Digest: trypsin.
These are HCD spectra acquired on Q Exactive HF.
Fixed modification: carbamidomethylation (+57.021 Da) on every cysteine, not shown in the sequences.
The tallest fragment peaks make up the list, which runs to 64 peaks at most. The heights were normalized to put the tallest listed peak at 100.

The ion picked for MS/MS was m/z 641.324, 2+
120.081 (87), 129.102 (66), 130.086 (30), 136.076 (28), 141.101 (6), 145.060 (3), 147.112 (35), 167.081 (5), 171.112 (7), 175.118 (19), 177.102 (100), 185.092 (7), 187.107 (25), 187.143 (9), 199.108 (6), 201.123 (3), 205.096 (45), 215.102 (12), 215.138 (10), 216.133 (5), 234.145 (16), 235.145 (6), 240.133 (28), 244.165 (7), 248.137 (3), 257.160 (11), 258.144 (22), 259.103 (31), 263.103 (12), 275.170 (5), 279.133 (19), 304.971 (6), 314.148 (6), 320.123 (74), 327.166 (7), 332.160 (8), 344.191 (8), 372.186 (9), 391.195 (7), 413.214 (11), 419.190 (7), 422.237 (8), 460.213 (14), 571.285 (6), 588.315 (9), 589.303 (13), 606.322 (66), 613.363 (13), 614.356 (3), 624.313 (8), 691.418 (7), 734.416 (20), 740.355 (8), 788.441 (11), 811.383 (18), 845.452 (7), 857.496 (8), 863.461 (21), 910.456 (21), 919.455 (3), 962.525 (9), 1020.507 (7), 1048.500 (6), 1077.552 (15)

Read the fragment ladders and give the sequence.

In neutral form, the 2+ precursor at m/z 641.324 has a mass of 1280.633 Da.

y ions read from the C-terminal end; the starting point is water plus a proton (19.018):
y1 147.112: +128.094 = K
y2 275.170: +128.058 = Q
y3 422.237: +147.067 = F
y5 606.322: +184.085 = a gap, perhaps P + S
y6 734.416: +128.094 = K
y7 863.461: +129.045 = E
y8 962.525: +99.064 = V
y9 1077.552: +115.027 = D
Gap between the last y ion and the whole peptide (MH+): 204.09 = a gap, perhaps F + G

The b series goes from the N-terminus, and its starting value is a proton (1.007):
b2 205.096: +204.089 = a gap, perhaps F + G
b3 320.123: +115.027 = D
b4 419.190: +99.067 = V

The steps fix <gap 204.089>DVEK<gap 184.085>FQK, where a mass stands for residues that they leave open.

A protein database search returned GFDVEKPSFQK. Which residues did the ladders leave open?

The gap of 204.089 is GF, calculated 204.090.
The gap of 184.085 is PS, calculated 184.085.
The whole peptide comes to 1280.640 Da, against 1280.633 measured.

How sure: very strong
What each peak is: {"177.102": "a2", "120.081": "imm. F", "320.123": "b3", "129.102": "y1-H2O", "606.322": "y5", "205.096": "b2", "147.112": "y1", "130.086": "y1-NH3", "187.107": "int. DV-CO", "258.144": "y2-NH3", "863.461": "y7", "734.416": "y6", "1077.552": "y9", "263.103": "int. FD", "215.102": "int. DV", "257.160": "y2-H2O", "588.315": "y5-H2O", "962.525": "y8", "422.237": "y3", "332.160": "int. PSF", "419.190": "b4", "845.452": "y7-H2O", "391.195": "a4", "185.092": "int. PS", "314.148": "int. PSF-H2O", "275.170": "y2", "167.081": "int. PS-H2O"}